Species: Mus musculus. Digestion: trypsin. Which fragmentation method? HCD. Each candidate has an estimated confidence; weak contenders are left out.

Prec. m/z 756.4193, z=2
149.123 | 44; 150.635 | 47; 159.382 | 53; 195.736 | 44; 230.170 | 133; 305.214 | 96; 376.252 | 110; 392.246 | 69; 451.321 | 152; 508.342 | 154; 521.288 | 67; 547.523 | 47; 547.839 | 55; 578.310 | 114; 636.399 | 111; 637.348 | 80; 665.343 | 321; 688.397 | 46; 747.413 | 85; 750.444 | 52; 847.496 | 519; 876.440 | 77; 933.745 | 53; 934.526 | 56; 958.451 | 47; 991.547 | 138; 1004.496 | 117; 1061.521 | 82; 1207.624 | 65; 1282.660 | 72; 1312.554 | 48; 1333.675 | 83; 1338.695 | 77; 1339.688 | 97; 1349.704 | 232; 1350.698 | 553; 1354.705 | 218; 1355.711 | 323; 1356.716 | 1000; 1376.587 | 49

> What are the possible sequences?
[+304.2071]-SEGSPNQGK[+304.2071]
Confidence in the match: almost certain

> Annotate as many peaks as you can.
305.214 = cleaved tag; 392.246 = b1; 451.321 = y1; 508.342 = y2; 521.288 = b2; 578.310 = b3; 636.399 = y3; 637.348 = a4; 665.343 = b4; 747.413 = parent-H2O^2; 750.444 = y4; 847.496 = y5; 876.440 = b6; 934.526 = y6; 991.547 = y7; 1004.496 = b7; 1061.521 = b8

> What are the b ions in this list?
b1, b2, b3, b4, b6, b7 and b8.

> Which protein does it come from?
Ribosome-binding protein 1 (Rrbp1, Q99PL5), residues 763 to 771.

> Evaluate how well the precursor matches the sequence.
Using the theoretical m/z of 756.4191, one obtains an error of +0.3 ppm.

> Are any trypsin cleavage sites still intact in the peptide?
No, none.